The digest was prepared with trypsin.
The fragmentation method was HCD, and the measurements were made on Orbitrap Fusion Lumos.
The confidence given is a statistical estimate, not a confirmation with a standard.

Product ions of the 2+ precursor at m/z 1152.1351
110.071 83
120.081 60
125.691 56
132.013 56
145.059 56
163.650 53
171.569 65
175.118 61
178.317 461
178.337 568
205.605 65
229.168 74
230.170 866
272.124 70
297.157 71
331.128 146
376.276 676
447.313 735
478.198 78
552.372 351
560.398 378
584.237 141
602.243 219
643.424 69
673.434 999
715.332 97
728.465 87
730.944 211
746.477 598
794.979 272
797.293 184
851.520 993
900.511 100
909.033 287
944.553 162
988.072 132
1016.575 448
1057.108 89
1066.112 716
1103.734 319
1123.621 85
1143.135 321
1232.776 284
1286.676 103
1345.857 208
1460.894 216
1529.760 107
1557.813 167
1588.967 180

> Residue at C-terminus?
Lysine (K)

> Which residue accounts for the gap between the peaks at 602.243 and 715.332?
A difference of 113.089 is observed; it matches leucine or isoleucine (L/I), residue mass 113.084.

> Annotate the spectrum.
145.059 (a2); 230.170 (whole tag); 272.124 (b3); 331.128 (int(GSAD)); 376.276 (y1); 447.313 (y2); 560.398 (y3); 584.237 (b7-H2O); 602.243 (b7); 715.332 (b8); 728.465 (y4-H2O); 730.944 (y8²⁺); 746.477 (y4); 794.979 (y9²⁺); 851.520 (y10²⁺); 900.511 (y11-NH3²⁺); 909.033 (y11²⁺); 944.553 (y12²⁺); 988.072 (y13²⁺); 1016.575 (y14²⁺); 1057.108 (y15-H2O²⁺); 1066.112 (y15²⁺); 1103.734 (y5); 1123.621 (y16²⁺); 1143.135 (precursor-H2O²⁺); 1232.776 (y6); 1345.857 (y7); 1460.894 (y8); 1557.813 (b13)

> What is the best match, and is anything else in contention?
GDVGSADIQDLEK[TMT6plex]WLAK[TMT6plex] (almost certain, 99%)

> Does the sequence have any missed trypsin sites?
The missed-cleavage count is 1, with no cut after K13.